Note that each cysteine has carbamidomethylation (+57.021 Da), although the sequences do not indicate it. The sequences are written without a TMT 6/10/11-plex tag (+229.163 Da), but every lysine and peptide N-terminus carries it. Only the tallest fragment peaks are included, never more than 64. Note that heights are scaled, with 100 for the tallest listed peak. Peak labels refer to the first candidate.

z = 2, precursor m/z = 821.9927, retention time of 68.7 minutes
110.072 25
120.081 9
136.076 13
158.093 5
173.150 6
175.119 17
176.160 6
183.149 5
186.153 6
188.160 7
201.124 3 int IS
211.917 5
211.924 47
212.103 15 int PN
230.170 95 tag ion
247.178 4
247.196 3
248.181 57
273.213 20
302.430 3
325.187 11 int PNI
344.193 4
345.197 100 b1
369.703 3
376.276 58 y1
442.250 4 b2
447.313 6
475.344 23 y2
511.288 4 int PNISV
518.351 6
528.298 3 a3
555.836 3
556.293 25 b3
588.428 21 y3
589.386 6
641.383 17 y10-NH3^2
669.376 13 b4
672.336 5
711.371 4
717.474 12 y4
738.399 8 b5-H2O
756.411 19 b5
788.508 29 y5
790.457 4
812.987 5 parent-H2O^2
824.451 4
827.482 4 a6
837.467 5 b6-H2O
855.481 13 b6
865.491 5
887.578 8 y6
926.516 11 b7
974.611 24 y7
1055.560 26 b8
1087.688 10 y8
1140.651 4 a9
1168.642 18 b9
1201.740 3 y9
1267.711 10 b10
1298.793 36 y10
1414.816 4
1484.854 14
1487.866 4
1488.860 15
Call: DPNISVAELVK, probability 99%
Mods: only the fixed ones
Chemical formula: C68[13C]8H129N15[15N]2O22
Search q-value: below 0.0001
From protein: Elongation factor Ts (tsf, Q31K58)
Protein's organism: Synechococcus elongatus
Residues the ladder does not order: none

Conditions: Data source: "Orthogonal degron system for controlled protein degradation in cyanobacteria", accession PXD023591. The sample analysed here came from Synechococcus elongatus PCC 7942 = FACHB-805. Conditions of this sample: strain: PCC 7942; method: TMT labelling, nanoLC-MS/MS Q Exactive HF-X, HCD DDA; mixed conditions: uninduced, 2 h induced, 4 h induced degron system (3 replicates each). Digestion was done with trypsin.